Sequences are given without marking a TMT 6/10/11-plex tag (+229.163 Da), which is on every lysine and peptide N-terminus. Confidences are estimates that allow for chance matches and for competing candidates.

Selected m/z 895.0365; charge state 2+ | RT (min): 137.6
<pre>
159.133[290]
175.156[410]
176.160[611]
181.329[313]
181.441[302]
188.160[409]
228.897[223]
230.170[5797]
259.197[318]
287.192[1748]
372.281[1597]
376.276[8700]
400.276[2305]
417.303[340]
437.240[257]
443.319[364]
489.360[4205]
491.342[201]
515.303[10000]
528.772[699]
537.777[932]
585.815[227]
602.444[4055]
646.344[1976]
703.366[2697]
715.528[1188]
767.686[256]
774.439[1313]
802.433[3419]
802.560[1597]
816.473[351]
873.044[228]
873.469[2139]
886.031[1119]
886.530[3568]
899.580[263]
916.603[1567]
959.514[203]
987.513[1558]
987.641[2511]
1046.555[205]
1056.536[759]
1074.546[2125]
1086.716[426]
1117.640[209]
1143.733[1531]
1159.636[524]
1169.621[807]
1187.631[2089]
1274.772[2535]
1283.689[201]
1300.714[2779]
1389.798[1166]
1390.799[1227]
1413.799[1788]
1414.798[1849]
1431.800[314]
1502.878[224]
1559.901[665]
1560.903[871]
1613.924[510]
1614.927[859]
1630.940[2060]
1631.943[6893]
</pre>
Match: GIDMGVANSILIK [confident]
Modified residues: only the fixed ones
Mass error: -0.0 ppm
Intensity explained: 82%
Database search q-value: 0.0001
From protein: Enolase (eno, A0A171JAF8)
Protein positions: 329-341
Species: Lacticaseibacillus rhamnosus
Residues whose order the peaks leave open: none
Fragment annotation: cleaved tag at 230.17, a1 at 259.20, b1 at 287.19, a2 at 372.28, y1 at 376.28, b2 at 400.28, y2 at 489.36, b3 at 515.30, y3 at 602.44, b4 at 646.34, b5 at 703.37, y4 at 715.53, a6 at 774.44, b6 at 802.43, y5 at 802.56, b7 at 873.47, prec-H2O++ at 886.03, prec-NH3++ at 886.53, y6-NH3 at 899.58, y6 at 916.60, a8 at 959.51, b8 at 987.51, y7 at 987.64, a9 at 1046.56, b9-H2O at 1056.54, b9 at 1074.55, y8 at 1086.72, y9 at 1143.73, a10 at 1159.64, b10-H2O at 1169.62, b10 at 1187.63, y10 at 1274.77, b11-NH3 at 1283.69, b11 at 1300.71, y11 at 1389.80, y11 isotope at 1390.80, b12 at 1413.80, b12 isotope at 1414.80, y12 at 1502.88

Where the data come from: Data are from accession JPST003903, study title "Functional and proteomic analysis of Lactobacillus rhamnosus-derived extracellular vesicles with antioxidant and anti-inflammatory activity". Organism of origin: Lacticaseibacillus rhamnosus. Sample details: strain: BS-Pro-8 (KCTC 15876BP); material: bacterial vesicles (extracellular vesicles and cell-derived vesicles, pooled); method: TMT 6-plex, nano-LC C18, Orbitrap Exploris 480; tmt channels: extracellular vesicles and cell-derived vesicles. Peptides were generated by digestion with trypsin. MS2 fragmentation method: HCD.